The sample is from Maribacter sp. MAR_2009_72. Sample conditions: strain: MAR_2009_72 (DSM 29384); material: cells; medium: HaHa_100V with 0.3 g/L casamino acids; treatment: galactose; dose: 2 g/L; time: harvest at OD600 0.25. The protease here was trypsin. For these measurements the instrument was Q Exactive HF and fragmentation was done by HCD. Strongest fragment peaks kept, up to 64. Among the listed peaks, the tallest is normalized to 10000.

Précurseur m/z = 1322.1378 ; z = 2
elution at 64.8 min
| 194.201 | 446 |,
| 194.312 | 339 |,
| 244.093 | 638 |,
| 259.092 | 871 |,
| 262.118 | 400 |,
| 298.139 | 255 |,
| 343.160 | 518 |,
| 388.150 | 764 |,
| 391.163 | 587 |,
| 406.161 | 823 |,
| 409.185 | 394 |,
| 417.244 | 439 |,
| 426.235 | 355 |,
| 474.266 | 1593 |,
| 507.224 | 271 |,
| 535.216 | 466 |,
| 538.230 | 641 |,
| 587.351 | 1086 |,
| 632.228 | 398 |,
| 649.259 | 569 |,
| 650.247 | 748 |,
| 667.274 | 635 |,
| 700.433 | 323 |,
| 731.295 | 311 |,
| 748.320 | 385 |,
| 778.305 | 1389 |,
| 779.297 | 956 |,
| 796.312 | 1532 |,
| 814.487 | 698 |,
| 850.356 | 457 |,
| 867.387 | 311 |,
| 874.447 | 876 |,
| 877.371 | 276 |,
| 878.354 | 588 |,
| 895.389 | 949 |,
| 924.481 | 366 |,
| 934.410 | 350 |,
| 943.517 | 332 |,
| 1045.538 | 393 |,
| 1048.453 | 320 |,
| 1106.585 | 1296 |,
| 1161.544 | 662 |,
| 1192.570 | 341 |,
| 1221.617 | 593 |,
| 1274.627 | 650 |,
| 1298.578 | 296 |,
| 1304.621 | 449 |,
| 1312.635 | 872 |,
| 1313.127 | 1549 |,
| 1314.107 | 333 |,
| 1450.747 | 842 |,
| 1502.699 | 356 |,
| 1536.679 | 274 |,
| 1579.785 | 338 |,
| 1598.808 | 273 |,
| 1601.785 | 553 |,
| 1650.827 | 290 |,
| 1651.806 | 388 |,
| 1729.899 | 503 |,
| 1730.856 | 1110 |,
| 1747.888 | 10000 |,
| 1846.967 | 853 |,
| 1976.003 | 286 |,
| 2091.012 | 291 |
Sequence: EEFFSETPPEKTDYENILGGNVK (good, 90%)
Modifications: none
Formula: C118H175N27O42
Mass error: +8.4 ppm
Share of listed intensity explained: 26%
Backbone bonds with an ion: 13 of 22
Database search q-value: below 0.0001
From protein: TonB-dependent receptor (CJ263_09455, A0A223V4V0)
Position in protein: 588-610
Peak identities:
| 194.201 | 446 | (unassigned),
| 194.312 | 339 | (unassigned),
| 244.093 | 638 | (unassigned),
| 259.092 | 871 | (b(2)),
| 262.118 | 400 | (unassigned),
| 298.139 | 255 | (unassigned),
| 343.160 | 518 | (unassigned),
| 388.150 | 764 | (b(3)-H2O),
| 391.163 | 587 | (unassigned),
| 406.161 | 823 | (b(3)),
| 409.185 | 394 | (unassigned),
| 417.244 | 439 | (y(4)),
| 426.235 | 355 | (unassigned),
| 474.266 | 1593 | (y(5)),
| 507.224 | 271 | (unassigned),
| 535.216 | 466 | (b(4)-H2O),
| 538.230 | 641 | (unassigned),
| 587.351 | 1086 | (y(6)),
| 632.228 | 398 | (unassigned),
| 649.259 | 569 | (unassigned),
| 650.247 | 748 | (unassigned),
| 667.274 | 635 | (unassigned),
| 700.433 | 323 | (y(7)),
| 731.295 | 311 | (unassigned),
| 748.320 | 385 | (unassigned),
| 778.305 | 1389 | (unassigned),
| 779.297 | 956 | (unassigned),
| 796.312 | 1532 | (unassigned),
| 814.487 | 698 | (y(8)),
| 850.356 | 457 | (unassigned),
| 867.387 | 311 | (unassigned),
| 874.447 | 876 | (unassigned),
| 877.371 | 276 | (unassigned),
| 878.354 | 588 | (unassigned),
| 895.389 | 949 | (unassigned),
| 924.481 | 366 | (unassigned),
| 934.410 | 350 | (unassigned),
| 943.517 | 332 | (y(9)),
| 1045.538 | 393 | (unassigned),
| 1048.453 | 320 | (unassigned),
| 1106.585 | 1296 | (y(10)),
| 1161.544 | 662 | (unassigned),
| 1192.570 | 341 | (unassigned),
| 1221.617 | 593 | (y(11)),
| 1274.627 | 650 | (unassigned),
| 1298.578 | 296 | (unassigned),
| 1304.621 | 449 | (unassigned),
| 1312.635 | 872 | (unassigned),
| 1313.127 | 1549 | (precursor-H2O^2),
| 1314.107 | 333 | (unassigned),
| 1450.747 | 842 | (y(13)),
| 1502.699 | 356 | (unassigned),
| 1536.679 | 274 | (unassigned),
| 1579.785 | 338 | (y(14)),
| 1598.808 | 273 | (unassigned),
| 1601.785 | 553 | (unassigned),
| 1650.827 | 290 | (unassigned),
| 1651.806 | 388 | (unassigned),
| 1729.899 | 503 | (unassigned),
| 1730.856 | 1110 | (unassigned),
| 1747.888 | 10000 | (unassigned),
| 1846.967 | 853 | (unassigned),
| 1976.003 | 286 | (unassigned),
| 2091.012 | 291 | (y(19))